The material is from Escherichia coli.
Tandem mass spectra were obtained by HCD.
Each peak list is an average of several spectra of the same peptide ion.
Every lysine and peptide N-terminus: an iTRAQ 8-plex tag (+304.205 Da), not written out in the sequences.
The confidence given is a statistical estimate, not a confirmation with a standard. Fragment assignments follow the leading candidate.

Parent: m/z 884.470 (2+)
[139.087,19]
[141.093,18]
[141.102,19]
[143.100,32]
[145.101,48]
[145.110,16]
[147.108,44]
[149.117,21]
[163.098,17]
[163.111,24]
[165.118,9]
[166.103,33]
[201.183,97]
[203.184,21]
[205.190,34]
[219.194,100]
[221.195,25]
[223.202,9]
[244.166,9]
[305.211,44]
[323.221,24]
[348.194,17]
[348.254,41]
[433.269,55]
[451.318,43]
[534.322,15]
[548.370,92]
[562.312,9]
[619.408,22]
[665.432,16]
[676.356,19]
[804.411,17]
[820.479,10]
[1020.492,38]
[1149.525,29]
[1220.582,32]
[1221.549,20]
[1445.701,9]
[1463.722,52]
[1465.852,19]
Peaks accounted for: y2 548.370, b1 433.269, whole tag 305.211, y1 451.318, b6 1020.492, b8 1220.582, b7 1149.525, y3 619.408, b3 676.356, b4 804.411, a2 534.322, b2 562.312
Best candidate: QENQTDEAPK [99%]
Modified residues: only the fixed ones | Molecular formula: C60[13C]14H122N20[15N]2O27 | Calculated mass: 1766.9260 Da | Cleavages seen: 8 of 9 | Order not fixed by the main ion series: T5-D6